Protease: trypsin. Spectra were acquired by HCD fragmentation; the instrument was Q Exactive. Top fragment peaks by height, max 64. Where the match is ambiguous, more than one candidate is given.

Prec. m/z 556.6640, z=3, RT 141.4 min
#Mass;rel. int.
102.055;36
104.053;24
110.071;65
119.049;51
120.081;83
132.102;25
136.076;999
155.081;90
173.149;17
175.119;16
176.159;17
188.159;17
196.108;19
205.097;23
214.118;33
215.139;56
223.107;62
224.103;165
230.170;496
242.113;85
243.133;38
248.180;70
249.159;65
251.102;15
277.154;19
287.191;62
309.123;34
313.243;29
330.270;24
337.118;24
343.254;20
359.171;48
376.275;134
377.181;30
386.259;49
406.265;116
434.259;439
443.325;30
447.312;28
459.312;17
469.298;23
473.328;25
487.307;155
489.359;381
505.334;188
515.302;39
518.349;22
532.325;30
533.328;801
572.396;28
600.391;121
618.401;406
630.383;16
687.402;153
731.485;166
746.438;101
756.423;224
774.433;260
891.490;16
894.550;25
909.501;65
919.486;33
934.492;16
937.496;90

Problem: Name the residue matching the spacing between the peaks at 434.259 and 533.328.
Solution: The interval measures 99.069 and matches valine (V), residue mass 99.068.

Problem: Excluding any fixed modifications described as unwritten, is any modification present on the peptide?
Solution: Yes, a TMT 6/10/11-plex tag on the N-terminus and a TMT 6/10/11-plex tag on K10.

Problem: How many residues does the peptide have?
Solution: The peptide is 11 residues long.

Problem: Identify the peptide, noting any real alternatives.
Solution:
1) [TMT6plex]-GFVPGSYLEK[TMT6plex]L | 0.99

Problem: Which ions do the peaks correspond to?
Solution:
132.102 y1
489.359 y2
618.401 y3
731.485 y4
894.550 y5
287.191 b1
434.259 b2
533.328 b3
630.383 b4
687.402 b5
774.433 b6
937.496 b7
600.391 y3-18
756.423 b6-18
919.486 b7-18
406.265 a2
505.334 a3
746.438 a6
909.501 a7
155.081 PG internal
215.139 LE-28 internal
223.107 SY-28 internal
224.103 PGS-18 internal
242.113 PGS internal
243.133 LE internal
249.159 YL-28 internal
251.102 SY internal
277.154 YL internal
459.312 EK[TMT6plex]-28 internal
469.298 EK[TMT6plex]-18 internal
487.307 EK[TMT6plex] internal
102.055 immonium E
120.081 immonium F
136.076 immonium Y
230.170 whole tag

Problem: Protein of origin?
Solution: Proline-serine-threonine phosphatase-interacting protein 1 (Pstpip1, P97814), residues 405 to 415.

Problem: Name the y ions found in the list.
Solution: y1, y2, y3, y4 and y5.